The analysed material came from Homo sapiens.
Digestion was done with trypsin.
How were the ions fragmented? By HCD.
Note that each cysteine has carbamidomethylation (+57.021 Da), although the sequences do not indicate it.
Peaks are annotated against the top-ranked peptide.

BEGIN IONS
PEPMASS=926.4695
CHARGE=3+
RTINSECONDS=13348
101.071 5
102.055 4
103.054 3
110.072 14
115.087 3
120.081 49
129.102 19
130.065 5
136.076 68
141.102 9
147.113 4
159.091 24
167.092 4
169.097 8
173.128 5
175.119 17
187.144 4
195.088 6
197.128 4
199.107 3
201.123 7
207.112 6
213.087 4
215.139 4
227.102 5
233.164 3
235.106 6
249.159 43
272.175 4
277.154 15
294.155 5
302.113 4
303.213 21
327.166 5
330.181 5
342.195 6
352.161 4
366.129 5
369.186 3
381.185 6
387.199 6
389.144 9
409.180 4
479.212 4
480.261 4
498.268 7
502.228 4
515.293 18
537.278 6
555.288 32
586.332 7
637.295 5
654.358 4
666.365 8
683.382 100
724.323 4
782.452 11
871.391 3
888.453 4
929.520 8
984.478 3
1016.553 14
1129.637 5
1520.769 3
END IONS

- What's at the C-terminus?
  That is lysine (K).

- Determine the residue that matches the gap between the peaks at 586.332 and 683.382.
  Subtraction gives 97.050, which matches the residue mass of proline (P) (97.053).

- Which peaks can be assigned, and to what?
  147.113 (y(1)), 303.213 (y(2)), 515.293 (y(4)), 586.332 (y(5)), 683.382 (y(6)), 342.195 (y(6)²⁺), 782.452 (y(7)), 929.520 (y(8)), 1016.553 (y(9)), 1129.637 (y(10)), 1520.769 (y(13)), 277.154 (b(2)), 479.212 (b(4)), 129.102 (y(1)-H2O), 498.268 (y(4)-NH3), 249.159 (a(2)), 141.102 (internal-PA-CO), 167.092 (internal-GH-CO), 169.097 (internal-PA), 173.128 (internal-LS-CO), 195.088 (internal-GH), 197.128 (internal-VP), 201.123 (internal-LS), 207.112 (internal-SF-CO), 213.087 (internal-PD), 235.106 (internal-SF), 294.155 (internal-VGH), 302.113 (internal-DW), 352.161 (internal-HVD), 366.129 (internal-YSD), 369.186 (internal-PDR), 381.185 (internal-SVGH), 387.199 (internal-WLS), 389.144 (internal-SDW), 409.180 (internal-GHVD), 502.228 (internal-SDWL), 537.278 (internal-PAPDR), 102.055 (E immonium), 110.072 (H immonium), 120.081 (F immonium), 136.076 (Y immonium), 159.091 (W immonium)

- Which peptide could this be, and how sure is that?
  LYSDWLSVGHVDEFLSFVPAPDRK
Estimated confidence: 99%
Runners-up: none in contention

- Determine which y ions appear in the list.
  y1, y2, y4, y5, y6, y7, y8, y9, y10 and y13.

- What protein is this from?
  Protein-arginine deiminase type-4 (PADI4, Q9UM07), residues 462 to 485.

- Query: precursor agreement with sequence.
  Expected m/z 926.4693; deviation +0.2 ppm.